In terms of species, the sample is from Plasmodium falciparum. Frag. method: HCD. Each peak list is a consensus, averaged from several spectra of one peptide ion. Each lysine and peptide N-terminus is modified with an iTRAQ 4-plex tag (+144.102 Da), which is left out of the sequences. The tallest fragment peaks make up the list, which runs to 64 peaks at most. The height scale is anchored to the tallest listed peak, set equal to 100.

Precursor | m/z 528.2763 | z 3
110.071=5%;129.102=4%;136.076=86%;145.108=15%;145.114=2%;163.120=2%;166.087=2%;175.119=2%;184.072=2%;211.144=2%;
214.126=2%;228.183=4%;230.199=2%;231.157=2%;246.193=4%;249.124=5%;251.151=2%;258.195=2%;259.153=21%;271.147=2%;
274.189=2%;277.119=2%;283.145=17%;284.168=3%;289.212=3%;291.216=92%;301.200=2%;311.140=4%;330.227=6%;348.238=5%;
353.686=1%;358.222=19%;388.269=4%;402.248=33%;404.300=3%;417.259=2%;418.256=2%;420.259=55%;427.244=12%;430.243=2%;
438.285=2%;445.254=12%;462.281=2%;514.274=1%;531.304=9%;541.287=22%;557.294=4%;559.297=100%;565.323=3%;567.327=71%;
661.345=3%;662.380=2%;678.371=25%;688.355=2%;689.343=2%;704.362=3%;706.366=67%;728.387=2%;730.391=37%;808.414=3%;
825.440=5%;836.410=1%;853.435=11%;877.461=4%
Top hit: NVSNFFYFEK
How sure: 99%
Mods: only the fixed ones; Elemental formula: C71[13C]6H107N15[15N]2O19; Monoisotopic mass: 1581.8071 Da; Share of listed intensity explained: 90%; Cleavages seen: 9 of 9; Stretches of unproven order: none
Annotated peaks: immonium Y (136.076) | cleaved tag (145.108) | a1 (231.157) | int(FE-CO) (249.124) | b1 (259.153) | y1-NH3 (274.189) | int(FE) (277.119) | int(FY-CO) (283.145) | y3++ (284.168) | y1 (291.216) | int(FY) (311.140) | a2 (330.227) | b2 (358.222) | y2-H2O (402.248) | a3 (417.259) | y2 (420.259) | b3-H2O (427.244) | b3 (445.254) | a4 (531.304) | b4-H2O (541.287) | b4 (559.297) | y3 (567.327) | a5 (678.371) | b5-H2O (688.355) | b5-NH3 (689.343) | b5 (706.366) | y4 (730.391) | a6 (825.440) | b6-NH3 (836.410) | b6 (853.435) | y5 (877.461)